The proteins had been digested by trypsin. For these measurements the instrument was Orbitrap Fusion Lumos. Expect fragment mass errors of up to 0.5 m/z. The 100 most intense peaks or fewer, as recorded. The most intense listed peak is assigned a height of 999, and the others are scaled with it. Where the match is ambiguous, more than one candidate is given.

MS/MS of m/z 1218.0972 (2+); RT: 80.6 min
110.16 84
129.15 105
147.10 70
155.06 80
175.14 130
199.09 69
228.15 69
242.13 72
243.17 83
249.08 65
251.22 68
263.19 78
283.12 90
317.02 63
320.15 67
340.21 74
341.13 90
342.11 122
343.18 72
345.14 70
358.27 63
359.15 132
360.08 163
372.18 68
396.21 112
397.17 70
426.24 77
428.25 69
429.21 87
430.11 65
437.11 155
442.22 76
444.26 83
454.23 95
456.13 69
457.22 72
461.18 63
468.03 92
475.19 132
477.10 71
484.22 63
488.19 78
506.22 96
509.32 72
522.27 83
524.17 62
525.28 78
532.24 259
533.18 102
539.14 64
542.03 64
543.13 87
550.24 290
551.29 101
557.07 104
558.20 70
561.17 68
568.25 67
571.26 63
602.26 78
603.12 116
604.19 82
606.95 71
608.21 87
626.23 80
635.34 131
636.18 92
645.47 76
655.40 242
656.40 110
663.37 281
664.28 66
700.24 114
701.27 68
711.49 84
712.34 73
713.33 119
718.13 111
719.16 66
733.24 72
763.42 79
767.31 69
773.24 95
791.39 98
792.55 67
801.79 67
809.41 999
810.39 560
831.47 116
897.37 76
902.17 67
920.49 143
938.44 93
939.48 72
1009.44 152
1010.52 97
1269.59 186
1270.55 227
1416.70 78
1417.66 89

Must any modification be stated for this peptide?
Yes, list oxidation on M3.

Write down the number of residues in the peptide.
24 residues.

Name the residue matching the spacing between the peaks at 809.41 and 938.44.
The gap equals 129.03 and corresponds to glutamate (E), which has a residue mass of 129.04.

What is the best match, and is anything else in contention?
1) ETM[Oxidation]DGADLAVFPYAEPGPGGALIK (high, 99%)

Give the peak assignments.
147.10 (y_1); 444.26 (y_4); 655.40 (y_7); 809.41 (y_9); 938.44 (y_10); 1009.44 (y_11); 1269.59 (y_13); 635.34 (y_13++); 1416.70 (y_14); 550.24 (b_5); 129.15 (y_1-H2O); 242.13 (y_2-H2O); 243.17 (y_2-NH3); 426.24 (y_4-H2O); 484.22 (y_5-NH3); 791.39 (y_9-H2O); 360.08 (b_3-H2O); 475.19 (b_4-H2O); 532.24 (b_5-H2O); 603.12 (b_6-H2O); 718.13 (b_7-H2O); 831.47 (b_8-H2O); 902.17 (b_9-H2O); 522.27 (a_5); 920.49 (b_9 or y_10-H2O); 533.18 (b_5-H2O M+1); 551.29 (b_5 M+1); 656.40 (y_7 M+1); 719.16 (b_7-H2O M+1); 810.39 (y_9 M+1); 1010.52 (y_11 M+1)

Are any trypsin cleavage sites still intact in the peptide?
Missed sites: 0.